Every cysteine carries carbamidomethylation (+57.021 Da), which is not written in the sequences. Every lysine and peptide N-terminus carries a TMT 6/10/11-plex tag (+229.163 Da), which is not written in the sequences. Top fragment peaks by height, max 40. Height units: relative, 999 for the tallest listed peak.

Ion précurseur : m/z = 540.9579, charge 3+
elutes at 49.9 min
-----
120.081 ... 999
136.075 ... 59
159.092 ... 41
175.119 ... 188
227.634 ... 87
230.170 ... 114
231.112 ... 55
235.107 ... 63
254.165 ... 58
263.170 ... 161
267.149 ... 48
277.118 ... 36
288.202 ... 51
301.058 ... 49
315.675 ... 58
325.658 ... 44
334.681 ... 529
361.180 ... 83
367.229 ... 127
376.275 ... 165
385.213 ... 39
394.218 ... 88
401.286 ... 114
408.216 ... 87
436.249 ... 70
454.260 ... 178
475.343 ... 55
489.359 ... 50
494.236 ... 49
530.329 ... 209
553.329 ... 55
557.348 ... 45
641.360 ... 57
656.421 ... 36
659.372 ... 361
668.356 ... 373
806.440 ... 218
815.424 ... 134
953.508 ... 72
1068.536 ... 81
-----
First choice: HSVDFFEELLR, 0.99
Molecular formula: C72[13C]4H114N17[15N]O21; Calculated monoisotopic mass: 1619.8510 Da; Matched intensity: 77%; Bonds covered: 10 of 10; Source protein: (Fe-S)-binding protein (DQK91_09065, A0A6P1ZGE9); Protein's organism: Oceanidesulfovibrio marinus; Measured neutral mass: 1619.852 Da; Specificity: one end was not made by the enzyme; Stretches of unproven order: none
Fragment assignments: 175.119 [y1] | 288.202 [y2] | 401.286 [y3] | 530.329 [y4] | 659.372 [y5] | 806.440 [y6] | 953.508 [y7] | 1068.536 [y8] | 367.229 [b1] | 454.260 [b2] | 227.634 [b2++] | 553.329 [b3] | 668.356 [b4] | 334.681 [b4++] | 815.424 [b5] | 408.216 [b5++] | 641.360 [y5-H2O] | 436.249 [b2-H2O] | 277.118 [internal FE] | 120.081 [immonium F] | 230.170 [intact tag]

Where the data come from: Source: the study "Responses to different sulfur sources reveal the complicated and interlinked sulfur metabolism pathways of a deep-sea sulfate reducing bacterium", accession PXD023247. The sample was sourced from Oceanidesulfovibrio marinus. Sample details: run type: fraction series; strain: CS1; material: cells. The proteins had been digested by trypsin. Fragment spectra were generated by HCD and measured on Q Exactive Plus.